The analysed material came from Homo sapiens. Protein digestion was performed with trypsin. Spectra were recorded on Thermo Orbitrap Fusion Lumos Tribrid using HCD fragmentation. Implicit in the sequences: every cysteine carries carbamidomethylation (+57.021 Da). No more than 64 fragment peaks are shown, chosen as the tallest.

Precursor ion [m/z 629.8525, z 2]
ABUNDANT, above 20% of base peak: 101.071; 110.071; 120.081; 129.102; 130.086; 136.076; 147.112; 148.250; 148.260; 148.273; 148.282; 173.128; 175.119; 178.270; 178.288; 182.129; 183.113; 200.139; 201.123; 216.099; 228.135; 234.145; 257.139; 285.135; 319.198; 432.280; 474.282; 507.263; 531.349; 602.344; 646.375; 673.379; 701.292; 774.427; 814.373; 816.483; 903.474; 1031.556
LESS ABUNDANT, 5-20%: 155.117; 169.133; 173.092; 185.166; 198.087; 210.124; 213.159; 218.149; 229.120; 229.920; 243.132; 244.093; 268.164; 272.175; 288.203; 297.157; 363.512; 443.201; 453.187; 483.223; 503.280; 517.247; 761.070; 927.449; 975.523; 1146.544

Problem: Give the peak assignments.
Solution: 147.112 = y1 +K, 218.149 = y2 +A, 319.198 = y3 +T, 432.280 = y4 +L, 531.349 = y5 +V, 646.375 = y6 +D, 816.483 = y8 +GL, 228.135 = b2 +QV, 129.102 = y1-H2O, 130.086 = y1-NH3, 201.123 = y2-NH3, 210.124 = b2-H2O, 297.157 = b3-H2O, 483.223 = b5-NH3, 101.071 = a1, 200.139 = a2

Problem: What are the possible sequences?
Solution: QVSQGLDVLTAK (prob. 0.99)

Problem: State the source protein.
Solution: Vinculin (VCL, P18206), residues 355 to 366.